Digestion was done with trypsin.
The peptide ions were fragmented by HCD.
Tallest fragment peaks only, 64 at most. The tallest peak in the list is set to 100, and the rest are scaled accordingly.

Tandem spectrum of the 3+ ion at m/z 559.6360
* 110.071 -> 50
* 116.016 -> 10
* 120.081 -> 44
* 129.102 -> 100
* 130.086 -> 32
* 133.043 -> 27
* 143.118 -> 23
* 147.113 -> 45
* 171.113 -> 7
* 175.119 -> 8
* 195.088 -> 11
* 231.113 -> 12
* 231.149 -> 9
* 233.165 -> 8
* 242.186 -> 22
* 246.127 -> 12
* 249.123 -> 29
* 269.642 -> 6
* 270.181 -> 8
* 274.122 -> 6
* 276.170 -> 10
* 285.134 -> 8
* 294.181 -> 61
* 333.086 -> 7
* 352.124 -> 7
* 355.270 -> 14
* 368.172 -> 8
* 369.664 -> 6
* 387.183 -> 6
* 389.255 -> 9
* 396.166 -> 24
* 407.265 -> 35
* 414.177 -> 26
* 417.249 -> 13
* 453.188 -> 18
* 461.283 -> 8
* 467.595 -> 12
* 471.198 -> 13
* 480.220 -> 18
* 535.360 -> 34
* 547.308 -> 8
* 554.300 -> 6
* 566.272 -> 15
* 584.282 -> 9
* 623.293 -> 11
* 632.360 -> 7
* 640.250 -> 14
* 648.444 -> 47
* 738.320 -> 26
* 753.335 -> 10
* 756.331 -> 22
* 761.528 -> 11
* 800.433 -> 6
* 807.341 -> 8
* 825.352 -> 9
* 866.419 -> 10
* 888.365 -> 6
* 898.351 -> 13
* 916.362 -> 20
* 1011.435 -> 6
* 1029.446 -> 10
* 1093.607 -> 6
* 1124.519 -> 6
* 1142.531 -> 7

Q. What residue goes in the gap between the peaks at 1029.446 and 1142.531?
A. Taking the difference yields 113.085, in agreement with leucine or isoleucine (L/I), residue mass 113.084.

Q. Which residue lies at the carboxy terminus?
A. Lysine, symbol K.

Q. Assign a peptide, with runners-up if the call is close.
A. EFHGLGDC[+57.0215]IIKIFK (prob. 99%)

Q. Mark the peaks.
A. 110.071 is immonium H | 120.081 is immonium F | 129.102 is y1-H2O | 130.086 is y1-NH3 | 133.043 is immonium C(cam) | 143.118 is internal GL-CO | 147.113 is y1 | 171.113 is internal GL | 195.088 is internal HG | 242.186 is internal IK | 246.127 is internal C[+57.0215]I-CO | 249.123 is a2 | 274.122 is internal C[+57.0215]I | 276.170 is y2-H2O | 285.134 is internal FH | 294.181 is y2 | 333.086 is internal GDC[+57.0215] | 355.270 is internal IIK | 369.664 is b7-H2O++ | 389.255 is y3-H2O | 396.166 is b3-H2O | 407.265 is y3 | 414.177 is b3 | 453.188 is b4-H2O | 461.283 is y7++ | 467.595 is y12+++ | 471.198 is b4 | 535.360 is y4 | 547.308 is y9++ | 566.272 is b5-H2O | 584.282 is b5 | 623.293 is b6-H2O | 632.360 is y11++ | 648.444 is y5 | 738.320 is b7-H2O | 756.331 is b7 | 761.528 is y6 | 888.365 is a8 | 898.351 is b8-H2O | 916.362 is b8 | 1011.435 is b9-H2O | 1029.446 is b9 | 1093.607 is y9 | 1124.519 is b10-H2O | 1142.531 is b10